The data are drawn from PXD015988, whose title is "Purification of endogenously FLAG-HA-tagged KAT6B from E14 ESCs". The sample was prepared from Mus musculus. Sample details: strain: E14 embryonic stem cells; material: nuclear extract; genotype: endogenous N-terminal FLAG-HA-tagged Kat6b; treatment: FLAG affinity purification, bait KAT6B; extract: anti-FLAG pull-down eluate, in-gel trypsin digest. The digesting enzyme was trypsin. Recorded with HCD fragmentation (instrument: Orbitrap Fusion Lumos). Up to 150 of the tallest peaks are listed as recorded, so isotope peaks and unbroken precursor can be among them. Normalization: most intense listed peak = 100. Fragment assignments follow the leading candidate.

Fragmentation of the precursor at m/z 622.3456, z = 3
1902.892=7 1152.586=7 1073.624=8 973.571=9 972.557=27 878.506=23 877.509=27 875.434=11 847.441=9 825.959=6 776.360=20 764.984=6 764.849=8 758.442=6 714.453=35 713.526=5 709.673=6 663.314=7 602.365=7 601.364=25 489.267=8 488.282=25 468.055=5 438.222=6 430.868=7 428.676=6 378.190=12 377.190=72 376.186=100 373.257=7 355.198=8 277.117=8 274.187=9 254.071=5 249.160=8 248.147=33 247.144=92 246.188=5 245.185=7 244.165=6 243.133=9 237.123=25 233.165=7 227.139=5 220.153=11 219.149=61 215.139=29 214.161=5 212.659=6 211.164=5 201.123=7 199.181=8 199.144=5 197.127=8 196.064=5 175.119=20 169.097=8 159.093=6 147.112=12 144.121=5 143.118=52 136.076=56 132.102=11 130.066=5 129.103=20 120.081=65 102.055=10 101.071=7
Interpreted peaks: 175.119 -> y1 +R | 274.187 -> y2 +V | 373.257 -> y3 +V | 488.282 -> y4 +D | 601.364 -> y5 +L | 714.453 -> y6 +L | 877.509 -> y7 +Y | 776.360 -> b6 | 875.434 -> b7 +V | 438.222 -> b7^2 | 847.441 -> a7 | 101.071 -> immonium Q | 102.055 -> immonium E | 120.081 -> immonium F | 136.076 -> immonium Y | 602.365 -> y5 13C | 878.506 -> y7 13C
Peptide candidates: {"FREQSQVLYLLDVVR": 0.99}
Modified residues: none
Precursor error: -3.1 ppm
Explained intensity: 31%
Bonds covered: 9 of 14
Measured neutral mass: 1864.015 Da
Stretches of unproven order: F1-Q6